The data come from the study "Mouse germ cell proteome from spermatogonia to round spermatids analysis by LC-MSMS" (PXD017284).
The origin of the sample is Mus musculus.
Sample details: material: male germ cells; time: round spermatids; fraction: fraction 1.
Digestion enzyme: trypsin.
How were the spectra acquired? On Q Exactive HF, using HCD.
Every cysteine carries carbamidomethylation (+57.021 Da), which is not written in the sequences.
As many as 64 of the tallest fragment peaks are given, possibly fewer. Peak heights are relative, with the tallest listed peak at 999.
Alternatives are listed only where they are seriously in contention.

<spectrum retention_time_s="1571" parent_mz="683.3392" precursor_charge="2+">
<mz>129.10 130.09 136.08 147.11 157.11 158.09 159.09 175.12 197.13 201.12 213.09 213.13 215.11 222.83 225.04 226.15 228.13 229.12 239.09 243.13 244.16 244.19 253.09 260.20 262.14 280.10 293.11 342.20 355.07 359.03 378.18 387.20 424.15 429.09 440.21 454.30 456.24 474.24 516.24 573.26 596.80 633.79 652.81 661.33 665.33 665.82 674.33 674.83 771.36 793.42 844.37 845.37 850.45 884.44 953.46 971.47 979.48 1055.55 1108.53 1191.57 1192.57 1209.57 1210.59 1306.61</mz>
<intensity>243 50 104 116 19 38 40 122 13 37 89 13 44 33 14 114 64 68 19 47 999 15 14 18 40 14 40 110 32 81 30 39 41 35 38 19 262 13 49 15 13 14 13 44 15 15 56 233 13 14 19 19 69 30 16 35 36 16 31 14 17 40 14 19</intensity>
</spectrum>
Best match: RTEEGPTLSYGR
Confidence in the match: almost certain
Mods: none
Calculated monoisotopic mass: 1364.6684 Da
Explained intensity: 27%
Backbone bonds with an ion: 9 of 11
Neutral mass: 1364.664 Da
Annotated peaks: 136.08 Imm-Y | 157.11 y1-H2O | 158.09 y1-NH3 | 175.12 y1 | 215.11 y2-NH3 | 378.18 y3-NH3 | 387.20 b3 | 516.24 b4 | 573.26 b5 | 674.33 p-H2O 2+ | 674.83 p-NH3 2+ | 771.36 b7 | 793.42 y7 | 850.45 y8 | 884.44 b8 | 953.46 b9-H2O | 971.47 b9 | 979.48 y9 | 1108.53 y10 | 1191.57 b11 | 1192.57 y11-NH3 | 1209.57 y11